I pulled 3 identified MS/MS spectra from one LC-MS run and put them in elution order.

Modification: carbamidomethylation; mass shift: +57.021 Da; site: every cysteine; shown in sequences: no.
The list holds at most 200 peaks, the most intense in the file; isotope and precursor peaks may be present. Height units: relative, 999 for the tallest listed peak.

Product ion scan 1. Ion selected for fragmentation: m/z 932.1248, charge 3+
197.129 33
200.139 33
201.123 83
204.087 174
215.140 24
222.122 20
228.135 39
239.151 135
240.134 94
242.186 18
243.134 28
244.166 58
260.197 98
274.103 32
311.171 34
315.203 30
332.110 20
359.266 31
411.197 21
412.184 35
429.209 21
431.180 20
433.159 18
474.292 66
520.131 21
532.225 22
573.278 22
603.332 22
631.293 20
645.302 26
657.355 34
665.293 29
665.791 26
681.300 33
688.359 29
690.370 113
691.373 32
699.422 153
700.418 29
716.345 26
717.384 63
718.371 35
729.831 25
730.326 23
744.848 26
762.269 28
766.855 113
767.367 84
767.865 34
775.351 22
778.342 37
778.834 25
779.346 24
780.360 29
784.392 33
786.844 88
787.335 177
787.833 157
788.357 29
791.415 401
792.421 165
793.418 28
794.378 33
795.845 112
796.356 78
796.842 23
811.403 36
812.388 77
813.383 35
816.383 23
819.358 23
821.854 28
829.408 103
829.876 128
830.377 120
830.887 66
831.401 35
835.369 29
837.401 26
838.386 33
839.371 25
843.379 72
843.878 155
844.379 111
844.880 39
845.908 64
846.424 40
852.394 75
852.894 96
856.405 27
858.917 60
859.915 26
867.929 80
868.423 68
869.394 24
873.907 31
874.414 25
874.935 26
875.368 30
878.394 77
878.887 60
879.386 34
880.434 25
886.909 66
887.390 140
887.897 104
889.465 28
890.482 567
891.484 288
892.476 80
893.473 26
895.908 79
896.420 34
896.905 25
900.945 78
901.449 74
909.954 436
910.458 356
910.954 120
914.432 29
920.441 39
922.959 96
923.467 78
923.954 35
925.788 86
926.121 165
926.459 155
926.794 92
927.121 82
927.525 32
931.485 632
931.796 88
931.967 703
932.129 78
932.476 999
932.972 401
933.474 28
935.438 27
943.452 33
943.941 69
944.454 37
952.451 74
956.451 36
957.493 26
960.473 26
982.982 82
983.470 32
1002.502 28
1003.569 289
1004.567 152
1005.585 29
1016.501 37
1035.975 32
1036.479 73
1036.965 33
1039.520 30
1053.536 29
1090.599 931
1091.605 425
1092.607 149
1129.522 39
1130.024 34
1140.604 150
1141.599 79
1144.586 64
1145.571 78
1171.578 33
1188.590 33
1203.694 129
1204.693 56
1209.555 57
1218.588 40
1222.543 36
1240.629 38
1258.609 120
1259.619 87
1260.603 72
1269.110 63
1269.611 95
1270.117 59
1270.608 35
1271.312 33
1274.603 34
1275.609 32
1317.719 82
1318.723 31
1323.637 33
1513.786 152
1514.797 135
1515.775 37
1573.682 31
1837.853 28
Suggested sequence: QKGDTWLKCDDENISIVTSEDVLK via the M+1 peak 99%
PTMs: only the fixed ones
Formula: C119H193N31O44S
Calculated monoisotopic mass: 2792.3538 Da
Precursor neutral mass: 2793.353 Da (M+1 peak)
Explained peaks:
1090.60 → y10
890.48 → y8
1091.61 → y10+i
791.42 → y7
1003.57 → y9
891.48 → y8+i
787.34 → b13-17^2
792.42 → y7+i
926.12 → parent-17^3
787.83 → b13-17^2+i
926.46 → parent-17^3+i
843.88 → b14-17^2
1004.57 → y9+i
1092.61 → y10+2i
887.39 → b15-17^2
239.15 → b2-18
1203.69 → y11
690.37 → y6
795.85 → b13^2
844.38 → b14-17^2+i
887.90 → b15-17^2+i
260.20 → y2
852.89 → b14^2+i
1269.61 → y22^2+i
240.13 → b2-17
926.79 → parent-17^3+2i
786.84 → b13-18^2
931.80 → parent^3
925.79 → parent-18^3
201.12 → internal IS
982.98 → y17^2
927.12 → parent-17^3+3i
1317.72 → y12
895.91 → b15^2
932.13 → parent^3+i
812.39 → b7-17
852.39 → b14^2
952.45 → b16^2
1260.60 → y22-17^2
843.38 → b14-18^2
943.94 → b16-17^2
474.29 → y4
886.91 → b15-18^2
1269.11 → y22^2
1270.12 → y22^2+2i
1209.56 → b21-17^2
1204.69 → y11+i
228.14 → internal NI
844.88 → b14-17^2+2i
811.40 → b7-18
1270.61 → y22^2+3i
412.18 → b4-17
200.14 → internal NI-28
943.45 → b16-18^2
691.37 → y6+i
274.10 → internal GDT
359.27 → y3
1318.72 → y12+i
1039.52 → y18^2
665.29 → b11-18^2
793.42 → y7+2i
716.35 → b6
665.79 → b11-18^2+i
603.33 → y5
411.20 → b4-18
520.13 → internal CDDE
429.21 → b4
332.11 → internal SED
431.18 → internal SEDV
433.16 → internal TSED
242.19 → y2-18

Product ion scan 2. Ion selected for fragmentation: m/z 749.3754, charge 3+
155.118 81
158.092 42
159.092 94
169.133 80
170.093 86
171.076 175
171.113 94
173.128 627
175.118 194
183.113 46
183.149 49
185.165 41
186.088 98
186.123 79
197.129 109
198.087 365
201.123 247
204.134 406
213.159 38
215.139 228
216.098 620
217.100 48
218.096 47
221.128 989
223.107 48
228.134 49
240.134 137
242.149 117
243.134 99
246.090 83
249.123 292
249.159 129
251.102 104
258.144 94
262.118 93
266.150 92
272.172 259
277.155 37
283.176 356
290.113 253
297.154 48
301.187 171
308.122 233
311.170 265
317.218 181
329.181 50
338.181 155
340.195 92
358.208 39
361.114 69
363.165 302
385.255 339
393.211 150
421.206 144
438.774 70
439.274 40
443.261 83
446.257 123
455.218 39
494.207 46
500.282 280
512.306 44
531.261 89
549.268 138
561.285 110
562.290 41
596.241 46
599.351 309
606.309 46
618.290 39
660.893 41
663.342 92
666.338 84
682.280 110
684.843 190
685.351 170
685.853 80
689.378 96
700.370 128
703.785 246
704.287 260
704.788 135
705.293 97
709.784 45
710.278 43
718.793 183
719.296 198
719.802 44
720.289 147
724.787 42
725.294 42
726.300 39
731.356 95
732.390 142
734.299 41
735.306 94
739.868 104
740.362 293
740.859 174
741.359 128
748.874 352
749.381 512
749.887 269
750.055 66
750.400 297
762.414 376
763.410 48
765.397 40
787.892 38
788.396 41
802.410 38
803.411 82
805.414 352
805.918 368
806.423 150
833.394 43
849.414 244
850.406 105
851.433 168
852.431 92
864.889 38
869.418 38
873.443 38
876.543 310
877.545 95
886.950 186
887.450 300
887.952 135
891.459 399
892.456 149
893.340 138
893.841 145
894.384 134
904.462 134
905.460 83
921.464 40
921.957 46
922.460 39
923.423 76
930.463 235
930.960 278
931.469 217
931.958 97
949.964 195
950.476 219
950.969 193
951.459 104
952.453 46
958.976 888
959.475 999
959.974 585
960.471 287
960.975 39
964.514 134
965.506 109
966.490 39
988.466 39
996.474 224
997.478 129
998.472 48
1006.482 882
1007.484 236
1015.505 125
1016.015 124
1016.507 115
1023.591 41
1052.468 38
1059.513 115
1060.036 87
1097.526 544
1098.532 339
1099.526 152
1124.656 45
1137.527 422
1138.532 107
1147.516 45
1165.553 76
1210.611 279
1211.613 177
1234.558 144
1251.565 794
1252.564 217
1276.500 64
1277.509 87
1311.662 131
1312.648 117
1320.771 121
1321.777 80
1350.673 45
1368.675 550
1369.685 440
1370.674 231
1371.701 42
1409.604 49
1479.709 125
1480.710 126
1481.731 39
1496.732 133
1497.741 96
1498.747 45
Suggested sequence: GASLGSYLQGTITFCKDEIGK via the M+1 peak 99%
PTMs: only the fixed ones
Formula: C98H157N25O33S
Calculated monoisotopic mass: 2244.1096 Da
Precursor neutral mass: 2245.104 Da (M+1 peak)
Explained peaks:
959.48 → y17^2+i
958.98 → y17^2
216.10 → b3
959.97 → y17^2+2i
1368.68 → y12
1097.53 → y9
1369.69 → y12+i
204.13 → y2
805.92 → y14^2+i
198.09 → b3-18
805.41 → y14^2
1098.53 → y9+i
887.45 → y15^2+i
740.36 → y13-17^2
960.47 → y17^2+3i
1210.61 → y10
930.96 → y16^2+i
311.17 → b4-18
290.11 → internal GSY-18
849.41 → y7
930.46 → y16^2
308.12 → internal GSY
996.47 → y8
931.47 → y16^2+2i
949.96 → y17-18^2
684.84 → y12^2
886.95 → y15^2
317.22 → y3
1211.61 → y10+i
740.86 → y13-17^2+i
301.19 → a4
1099.53 → y9+2i
806.42 → y14^2+2i
421.21 → internal LGSY
549.27 → y9^2
240.13 → internal SLG-18
887.95 → y15^2+2i
1496.73 → y13
1311.66 → y11
997.48 → y8+i
741.36 → y13-17^2+2i
1480.71 → y13-17+i
1015.51 → y18^2
1479.71 → y13-17
1016.02 → y18^2+i
446.26 → y4
561.29 → y5
739.87 → y13-18^2
689.38 → y6
1497.74 → y13+i
258.14 → internal SLG
186.12 → y2-18
329.18 → b4
217.10 → b3+i
921.96 → y16-18^2+i
1350.67 → y12-18
1498.75 → y13+2i
562.29 → y5+i
921.46 → y16-18^2
618.29 → b7-18
922.46 → y16-18^2+2i
455.22 → b6-18

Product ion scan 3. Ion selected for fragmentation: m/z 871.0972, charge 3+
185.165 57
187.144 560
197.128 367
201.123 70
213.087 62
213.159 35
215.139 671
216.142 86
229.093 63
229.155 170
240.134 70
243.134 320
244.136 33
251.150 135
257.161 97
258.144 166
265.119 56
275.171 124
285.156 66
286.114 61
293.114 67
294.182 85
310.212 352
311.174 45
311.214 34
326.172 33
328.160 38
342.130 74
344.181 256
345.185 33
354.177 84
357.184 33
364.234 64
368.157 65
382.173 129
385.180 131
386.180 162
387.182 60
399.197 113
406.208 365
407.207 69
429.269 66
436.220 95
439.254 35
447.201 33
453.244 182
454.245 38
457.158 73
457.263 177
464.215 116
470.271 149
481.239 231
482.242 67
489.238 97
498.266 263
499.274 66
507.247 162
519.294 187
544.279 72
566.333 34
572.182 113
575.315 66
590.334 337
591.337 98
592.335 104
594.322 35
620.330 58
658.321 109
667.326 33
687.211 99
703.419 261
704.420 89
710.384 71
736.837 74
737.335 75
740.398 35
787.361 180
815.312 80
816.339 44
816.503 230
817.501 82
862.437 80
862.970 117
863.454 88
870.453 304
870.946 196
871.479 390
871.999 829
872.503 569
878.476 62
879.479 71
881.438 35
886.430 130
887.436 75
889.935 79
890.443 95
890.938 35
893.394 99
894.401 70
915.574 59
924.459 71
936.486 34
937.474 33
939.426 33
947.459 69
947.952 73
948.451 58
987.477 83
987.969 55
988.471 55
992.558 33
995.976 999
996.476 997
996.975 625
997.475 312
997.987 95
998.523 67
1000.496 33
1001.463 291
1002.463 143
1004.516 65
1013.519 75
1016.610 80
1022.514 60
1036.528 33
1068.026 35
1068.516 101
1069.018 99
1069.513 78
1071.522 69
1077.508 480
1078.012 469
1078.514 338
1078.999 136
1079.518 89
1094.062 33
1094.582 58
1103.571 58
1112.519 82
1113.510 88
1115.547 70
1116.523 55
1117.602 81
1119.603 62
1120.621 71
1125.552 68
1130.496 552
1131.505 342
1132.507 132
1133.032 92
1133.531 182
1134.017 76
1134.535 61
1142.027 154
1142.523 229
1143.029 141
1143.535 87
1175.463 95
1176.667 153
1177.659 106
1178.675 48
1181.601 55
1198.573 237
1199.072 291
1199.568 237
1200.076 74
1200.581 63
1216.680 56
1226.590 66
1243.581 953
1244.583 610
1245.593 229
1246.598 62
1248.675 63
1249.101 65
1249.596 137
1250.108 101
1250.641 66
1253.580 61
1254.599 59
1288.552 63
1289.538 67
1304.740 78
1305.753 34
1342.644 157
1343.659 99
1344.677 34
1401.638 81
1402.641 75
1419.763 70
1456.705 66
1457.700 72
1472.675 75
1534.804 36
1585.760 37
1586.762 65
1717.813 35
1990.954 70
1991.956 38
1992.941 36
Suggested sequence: ITLEYPDEDDDKCTVIIALMQK via the M+1 peak 99%
PTMs: only the fixed ones
Formula: C113H184N26O40S2
Calculated monoisotopic mass: 2609.2605 Da
Precursor neutral mass: 2610.270 Da (M+1 peak)
Explained peaks:
995.98 → y17^2
996.48 → y17^2+i
215.14 → b2
996.98 → y17^2+2i
187.14 → a2
1077.51 → y18^2
1078.01 → y18^2+i
197.13 → b2-18
406.21 → y3
310.21 → b3-18
1078.51 → y18^2+2i
590.33 → y5
243.13 → internal LE
997.48 → y17^2+3i
1199.07 → y20^2+i
703.42 → y6
344.18 → internal TLE
1199.57 → y20^2+2i
1198.57 → y20^2
816.50 → y7
1142.52 → y19^2+i
519.29 → y4
1133.53 → y19-17^2
457.26 → b4
258.14 → y2-17
507.25 → internal TLEY
1142.03 → y19^2
1176.67 → y10
1143.03 → y19^2+2i
1249.60 → y21^2+i
275.17 → y2
572.18 → internal PDEDD
592.34 → a5
1068.52 → y18-18^2
1250.11 → y21^2+2i
1069.02 → y18-18^2+i
687.21 → internal PDEDDD
591.34 → y5+i
257.16 → y2-18
890.44 → y15^2+i
1133.03 → y19-18^2
704.42 → y6+i
1143.54 → y19^2+3i
216.14 → b2+i
987.48 → y17-17^2
817.50 → y7+i
1016.61 → y9
889.94 → y15^2
1304.74 → y11
1069.51 → y18-18^2+2i
342.13 → internal PDE
1200.08 → y20^2+3i
457.16 → internal PDED
947.95 → y16^2+i
710.38 → y12^2
201.12 → internal TV
1419.76 → y12
1990.95 → y17
947.46 → y16^2
293.11 → internal EY
429.27 → a4
1249.10 → y21^2
213.09 → internal PD
915.57 → y8
620.33 → b5
948.45 → y16^2+2i
185.17 → internal VI-28
265.12 → internal EY-28
1991.96 → y17+i
1534.80 → y13
881.44 → y15-17^2
439.25 → b4-18
213.16 → internal VI
890.94 → y15^2+2i
311.21 → b3-18+i
1305.75 → y11+i
244.14 → internal LE+i
345.19 → internal TLE+i
326.17 → internal TLE-18

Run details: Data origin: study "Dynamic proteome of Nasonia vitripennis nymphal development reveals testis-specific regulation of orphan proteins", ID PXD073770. This one is from Nasonia vitripennis. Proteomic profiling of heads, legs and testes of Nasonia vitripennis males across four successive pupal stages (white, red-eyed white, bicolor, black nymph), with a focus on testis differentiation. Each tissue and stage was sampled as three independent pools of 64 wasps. Enzyme: trypsin. Note that the instrument was Q Exactive HF.